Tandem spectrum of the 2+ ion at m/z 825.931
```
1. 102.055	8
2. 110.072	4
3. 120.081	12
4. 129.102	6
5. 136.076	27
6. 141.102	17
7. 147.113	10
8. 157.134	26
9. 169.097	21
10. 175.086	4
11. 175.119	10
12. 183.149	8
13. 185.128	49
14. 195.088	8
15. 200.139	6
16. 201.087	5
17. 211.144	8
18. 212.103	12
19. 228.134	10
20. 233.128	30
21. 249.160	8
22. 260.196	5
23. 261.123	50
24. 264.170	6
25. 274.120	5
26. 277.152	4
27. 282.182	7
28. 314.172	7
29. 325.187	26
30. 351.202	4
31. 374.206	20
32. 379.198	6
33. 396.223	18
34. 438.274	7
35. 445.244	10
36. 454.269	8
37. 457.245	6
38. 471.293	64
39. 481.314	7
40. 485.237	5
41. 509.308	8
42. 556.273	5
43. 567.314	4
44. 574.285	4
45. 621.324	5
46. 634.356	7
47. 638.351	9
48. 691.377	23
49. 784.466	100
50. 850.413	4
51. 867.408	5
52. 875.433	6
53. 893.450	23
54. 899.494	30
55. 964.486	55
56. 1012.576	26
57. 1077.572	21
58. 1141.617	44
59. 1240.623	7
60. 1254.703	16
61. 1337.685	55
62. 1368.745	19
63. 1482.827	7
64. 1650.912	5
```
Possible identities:
1. IAEPYIAW[Oxidation]GYPNLK, very likely, 90%
Modified residues: oxidation on W8 | Monoisotopic mass: 1649.8453 Da | Cleavages seen: 10 of 13 | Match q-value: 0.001 | Order taken from the database: I1-A2, P4-Y5, P11-N12
Fragment ions: y4 471.29 | y11 1337.69 | y8 964.49 | b2 185.13 | immonium Y 136.08 | int PNL 325.19 | a2 157.13 | y7 893.45 | y6 691.38 | y9 1077.57 | int PYI 374.21 | int PYIA 445.24 | y1 147.11 | y4-NH3 454.27 | immonium E 102.06 | y5 634.36 | b3 314.17 | y1-H2O 129.10 | b5-H2O 556.27 | y2 260.20 | b5 574.29

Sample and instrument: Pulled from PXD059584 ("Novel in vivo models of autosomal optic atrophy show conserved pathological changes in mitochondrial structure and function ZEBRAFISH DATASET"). Source species: Danio rerio. Sample details: material: larval heads. Proteolysis: trypsin. MS used: Q Exactive. Multiply charged fragments may be listed at their singly charged m/z, since the data were charge-deconvoluted.